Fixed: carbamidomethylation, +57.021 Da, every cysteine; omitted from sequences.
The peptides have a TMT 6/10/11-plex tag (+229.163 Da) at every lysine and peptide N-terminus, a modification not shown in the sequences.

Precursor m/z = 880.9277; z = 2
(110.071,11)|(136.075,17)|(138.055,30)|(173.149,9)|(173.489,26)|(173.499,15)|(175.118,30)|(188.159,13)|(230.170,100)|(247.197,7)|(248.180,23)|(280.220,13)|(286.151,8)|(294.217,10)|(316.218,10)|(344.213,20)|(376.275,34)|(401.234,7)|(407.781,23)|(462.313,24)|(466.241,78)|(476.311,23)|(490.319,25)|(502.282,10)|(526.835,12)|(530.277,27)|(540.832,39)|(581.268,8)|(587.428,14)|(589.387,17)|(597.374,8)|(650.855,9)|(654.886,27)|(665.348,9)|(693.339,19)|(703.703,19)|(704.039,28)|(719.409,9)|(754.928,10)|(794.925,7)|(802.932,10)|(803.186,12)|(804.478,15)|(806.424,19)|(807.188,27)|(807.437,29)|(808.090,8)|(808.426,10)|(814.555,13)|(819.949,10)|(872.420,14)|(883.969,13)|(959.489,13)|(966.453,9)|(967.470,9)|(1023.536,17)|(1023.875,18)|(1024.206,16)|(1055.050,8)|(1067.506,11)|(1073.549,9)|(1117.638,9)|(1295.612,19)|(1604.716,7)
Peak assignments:
m/z 136.075: Imm-Y
m/z 175.118: y1
m/z 230.170: whole tag
m/z 286.151: y2-NH3
m/z 316.218: a1
m/z 344.213: b1
m/z 401.234: b2
m/z 466.241: y3
m/z 502.282: a3
m/z 530.277: b3
m/z 581.268: y4
m/z 665.348: a4
m/z 693.339: b4
m/z 806.424: b5
m/z 872.420: p-NH3²⁺
m/z 966.453: b6
m/z 1067.506: b7
m/z 1295.612: b9
Peptide call: NGEYLCTLDYQR (near certain, 99%)
Modifications: only the fixed ones
Chemical formula: C73[13C]4H118N19[15N]O25S
Calculated mass: 1759.8402 Da
Matched intensity: 36%
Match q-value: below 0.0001
Observed mass: 1759.841 Da
Order not shown by the fragments: Y10-Q11

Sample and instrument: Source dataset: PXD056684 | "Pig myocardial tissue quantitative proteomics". Sampled organism(s): Sus scrofa domesticus. Digested with trypsin. The mass spectrometer used was Orbitrap Fusion, with HCD as the fragmentation method.